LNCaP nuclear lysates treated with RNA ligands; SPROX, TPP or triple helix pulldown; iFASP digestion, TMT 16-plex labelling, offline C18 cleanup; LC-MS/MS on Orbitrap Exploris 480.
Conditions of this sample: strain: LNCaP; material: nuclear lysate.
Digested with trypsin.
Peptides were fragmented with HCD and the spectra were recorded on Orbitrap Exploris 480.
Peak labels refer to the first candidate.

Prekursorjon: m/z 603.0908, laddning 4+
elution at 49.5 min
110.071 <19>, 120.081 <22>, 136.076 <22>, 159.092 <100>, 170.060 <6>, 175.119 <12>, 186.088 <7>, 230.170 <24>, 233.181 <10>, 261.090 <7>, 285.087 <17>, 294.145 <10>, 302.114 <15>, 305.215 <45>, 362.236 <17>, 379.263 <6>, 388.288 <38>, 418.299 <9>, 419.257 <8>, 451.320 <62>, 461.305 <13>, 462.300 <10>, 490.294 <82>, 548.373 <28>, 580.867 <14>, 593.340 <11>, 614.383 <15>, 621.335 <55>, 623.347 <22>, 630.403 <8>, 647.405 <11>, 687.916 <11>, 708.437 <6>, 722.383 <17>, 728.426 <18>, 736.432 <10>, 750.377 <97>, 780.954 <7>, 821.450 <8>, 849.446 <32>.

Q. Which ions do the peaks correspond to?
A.
y1+	451.320
y2+	614.383
y3+	728.426
y4++	580.867
y5++	630.403
y6++	687.916
y7++	780.954
b1+	362.236
b2+	490.294
b3+	621.335
b4+	750.377
b5+	849.446
a2+	462.300
a3+	593.340
a4+	722.383
a5+	821.450
int ME	261.090
int WD	302.114
int DVK[TMTpro]	647.405
imm(Y)	136.076
imm(W)	159.092
whole tag	305.215

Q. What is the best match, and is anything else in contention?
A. [TMTpro]-GQMEVWDVK[TMTpro]NYK[TMTpro]
Match probability: 99%
Other contenders: n/a

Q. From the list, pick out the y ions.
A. y1, y2, y3, y4, y5, y6 and y7.

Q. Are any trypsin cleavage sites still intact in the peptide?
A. 1, after K9.